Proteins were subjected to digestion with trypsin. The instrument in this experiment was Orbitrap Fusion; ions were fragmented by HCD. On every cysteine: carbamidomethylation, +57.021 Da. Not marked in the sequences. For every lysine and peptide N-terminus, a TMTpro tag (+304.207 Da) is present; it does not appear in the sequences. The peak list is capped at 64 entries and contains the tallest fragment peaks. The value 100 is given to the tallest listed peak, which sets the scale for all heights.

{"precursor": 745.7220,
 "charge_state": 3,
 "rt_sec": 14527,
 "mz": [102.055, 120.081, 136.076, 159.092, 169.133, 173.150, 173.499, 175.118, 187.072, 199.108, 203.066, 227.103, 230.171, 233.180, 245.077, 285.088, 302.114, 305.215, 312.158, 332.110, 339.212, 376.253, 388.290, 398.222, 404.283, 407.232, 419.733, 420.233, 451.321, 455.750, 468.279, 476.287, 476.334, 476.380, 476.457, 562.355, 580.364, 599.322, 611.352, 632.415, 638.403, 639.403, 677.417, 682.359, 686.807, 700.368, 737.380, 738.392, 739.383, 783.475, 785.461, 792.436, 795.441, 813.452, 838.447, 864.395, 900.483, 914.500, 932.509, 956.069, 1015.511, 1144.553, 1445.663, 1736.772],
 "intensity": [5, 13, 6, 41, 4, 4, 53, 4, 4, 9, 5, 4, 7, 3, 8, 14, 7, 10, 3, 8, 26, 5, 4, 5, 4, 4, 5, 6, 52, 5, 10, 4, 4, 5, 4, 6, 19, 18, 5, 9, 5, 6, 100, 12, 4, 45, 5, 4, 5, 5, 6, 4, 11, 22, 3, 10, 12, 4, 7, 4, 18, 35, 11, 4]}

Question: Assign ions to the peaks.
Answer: 102.055 (imm(E)); 136.076 (imm(Y)); 159.092 (imm(W)); 199.108 (internal-PE-CO); 203.066 (internal-SD); 227.103 (internal-PE); 245.077 (internal-DE); 302.114 (internal-WD); 305.215 (tag ion); 332.110 (internal-SDE); 339.212 (y3²⁺); 451.321 (y1); 468.279 (b1); 562.355 (y2-H2O); 580.364 (y2); 599.322 (b2); 677.417 (y3); 682.359 (b3-H2O); 700.368 (b3); 785.461 (a4); 795.441 (b4-H2O); 813.452 (b4); 900.483 (b5); 1015.511 (b6); 1144.553 (b7); 1445.663 (b9)

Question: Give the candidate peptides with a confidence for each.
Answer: {"YMTISDEWDIPEK": "99%"}

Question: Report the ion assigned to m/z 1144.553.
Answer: Peak at m/z 1144.553, assigned b7: the first 7 residues (YMTISDE), charge 1+.

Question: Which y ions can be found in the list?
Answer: y1, y2 and y3.

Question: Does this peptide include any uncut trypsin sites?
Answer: None present.